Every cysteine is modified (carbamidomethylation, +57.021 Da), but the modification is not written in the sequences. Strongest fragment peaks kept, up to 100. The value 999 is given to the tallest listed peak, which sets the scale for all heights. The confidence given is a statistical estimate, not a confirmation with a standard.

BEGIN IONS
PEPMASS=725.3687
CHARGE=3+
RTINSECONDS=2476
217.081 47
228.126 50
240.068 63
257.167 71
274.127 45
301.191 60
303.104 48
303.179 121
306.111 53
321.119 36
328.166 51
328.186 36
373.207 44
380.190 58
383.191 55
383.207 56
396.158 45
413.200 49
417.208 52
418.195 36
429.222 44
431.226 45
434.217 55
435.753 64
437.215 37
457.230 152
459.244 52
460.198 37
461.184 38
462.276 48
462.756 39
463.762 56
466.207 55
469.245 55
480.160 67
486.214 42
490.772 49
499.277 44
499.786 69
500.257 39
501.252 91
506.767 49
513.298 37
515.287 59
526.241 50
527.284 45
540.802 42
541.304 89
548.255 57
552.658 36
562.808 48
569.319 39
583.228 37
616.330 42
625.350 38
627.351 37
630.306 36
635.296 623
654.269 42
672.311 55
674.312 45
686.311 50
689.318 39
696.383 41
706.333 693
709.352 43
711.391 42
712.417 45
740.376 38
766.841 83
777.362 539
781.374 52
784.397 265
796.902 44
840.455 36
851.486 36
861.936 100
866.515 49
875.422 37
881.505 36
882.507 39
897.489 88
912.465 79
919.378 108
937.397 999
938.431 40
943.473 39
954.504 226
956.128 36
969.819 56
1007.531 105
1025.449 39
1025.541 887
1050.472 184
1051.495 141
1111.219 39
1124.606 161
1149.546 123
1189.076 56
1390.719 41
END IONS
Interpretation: WGKPVSEIGAVICAASNMQR
ID confidence: 0.99
Modifications: only the fixed ones
Calculated monoisotopic mass: 2173.0772 Da
Precursor mass error: +3.2 ppm
Explained intensity: 60%
Bonds covered: 13 of 19
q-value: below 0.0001
Order not fixed by the main ion series: W1-S6, Q19-R20
Labelled peaks: 217.081 internal SE; 303.179 y2+; 328.186 b6++; 413.200 internal PVSE; 434.217 y3+; 460.198 y8-H2O++; 461.184 internal SNMQ; 469.245 b9-NH3++; 548.255 y4+; 562.808 b11++; 630.306 y12-H2O++; 635.296 y5+; 706.333 y6+; 777.362 y7+; 784.397 b7+; 861.936 b17-H2O++; 897.489 b8+; 919.378 y8-H2O+; 937.397 y8+; 954.504 b9+; 1007.531 b10-H2O+; 1025.541 b10+; 1050.472 y9+; 1124.606 b11+; 1149.546 y10+; 1390.719 y13+

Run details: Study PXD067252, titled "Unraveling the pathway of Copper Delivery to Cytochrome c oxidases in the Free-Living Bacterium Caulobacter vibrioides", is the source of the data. Species of origin: Caulobacter vibrioides NA1000. Sample details: strain: NA1000; material: whole cells. The enzyme used for digestion was trypsin. Data acquired on timsTOF Pro.